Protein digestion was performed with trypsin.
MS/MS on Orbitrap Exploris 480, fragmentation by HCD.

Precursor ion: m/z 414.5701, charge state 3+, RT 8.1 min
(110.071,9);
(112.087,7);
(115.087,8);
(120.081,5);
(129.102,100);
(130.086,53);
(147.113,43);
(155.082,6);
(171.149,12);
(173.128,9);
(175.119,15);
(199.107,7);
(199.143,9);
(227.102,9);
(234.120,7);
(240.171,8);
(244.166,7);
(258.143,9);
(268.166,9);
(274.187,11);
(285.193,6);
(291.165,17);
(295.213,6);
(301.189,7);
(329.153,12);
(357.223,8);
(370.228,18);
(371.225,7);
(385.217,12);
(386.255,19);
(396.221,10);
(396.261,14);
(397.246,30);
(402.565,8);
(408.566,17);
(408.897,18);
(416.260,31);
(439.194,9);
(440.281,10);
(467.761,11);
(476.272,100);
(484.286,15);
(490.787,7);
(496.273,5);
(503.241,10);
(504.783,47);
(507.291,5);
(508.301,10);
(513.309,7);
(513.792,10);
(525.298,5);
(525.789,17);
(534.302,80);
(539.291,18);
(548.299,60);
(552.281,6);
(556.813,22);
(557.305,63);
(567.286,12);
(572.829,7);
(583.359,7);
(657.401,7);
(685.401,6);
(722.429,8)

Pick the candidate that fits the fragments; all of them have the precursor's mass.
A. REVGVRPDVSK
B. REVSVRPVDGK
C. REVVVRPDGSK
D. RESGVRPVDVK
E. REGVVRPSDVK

Candidate C, REVVVRPDGSK.

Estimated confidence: confident, 99%
Fragment ions: 112.087: Imm-R-NH3 | 129.102: y1-H2O | 130.086: y1-NH3 | 147.113: y1 | 171.149: internal VV-CO | 199.143: internal VV | 291.165: y3 | 357.223: a3 | 370.228: b6^2 | 385.217: b3 | 408.566: precursor-H2O^3 | 408.897: precursor-NH3^3 | 467.761: b8-NH3^2 | 476.272: b8^2 | 484.286: b4 | 496.273: b9-NH3^2 | 503.241: y5 | 504.783: b9^2 | 534.302: y10-H2O^2 | 539.291: b10-H2O^2 | 548.299: b10^2 | 583.359: b5 | 722.429: b6-NH3